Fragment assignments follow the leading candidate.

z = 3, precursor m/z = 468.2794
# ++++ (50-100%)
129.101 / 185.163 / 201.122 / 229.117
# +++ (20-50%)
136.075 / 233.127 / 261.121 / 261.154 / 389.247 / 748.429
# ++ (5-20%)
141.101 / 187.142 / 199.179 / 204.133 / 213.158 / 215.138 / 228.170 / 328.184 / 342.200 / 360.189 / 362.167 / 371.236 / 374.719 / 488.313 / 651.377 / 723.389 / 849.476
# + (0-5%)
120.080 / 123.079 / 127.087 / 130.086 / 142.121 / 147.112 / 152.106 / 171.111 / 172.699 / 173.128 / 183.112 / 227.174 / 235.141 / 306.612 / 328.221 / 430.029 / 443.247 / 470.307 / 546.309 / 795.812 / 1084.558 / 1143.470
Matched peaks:
147.112 → y1 +K
204.133 → y2 +G
261.154 → y3 +G
389.247 → y4 +K
488.313 → y5 +V
651.377 → y6 +Y
748.429 → y7 +P
374.719 → y7++
849.476 → y8 +T
213.158 → b2 +VI
328.184 → b3 +D
129.101 → y1-H2O
130.086 → y1-NH3
371.236 → y4-H2O
185.163 → a2
328.221 → int LLT
342.200 → int IDL
360.189 → int PYV
362.167 → int TPY
443.247 → int DLLT
136.075 → immonium Y
Best candidate: VIDLLTPYVKGGK
Match probability: 99%
Molecular formula: C66H111N15O18 | Monoisotopic mass: 1401.8232 Da | Error: -4.8 ppm | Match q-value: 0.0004

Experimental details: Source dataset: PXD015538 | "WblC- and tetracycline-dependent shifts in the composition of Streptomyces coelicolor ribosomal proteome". Sample: Streptomyces coelicolor A3(2). Conditions of this sample: strain: A3(2); material: 70S ribosome fraction; genotype: wblC deletion mutant; treatment: tetracycline; dose: 0.25 µg/ml; time: 2 h. The proteins underwent trypsin digestion. Precursors were fragmented using HCD; instrument: Q Exactive.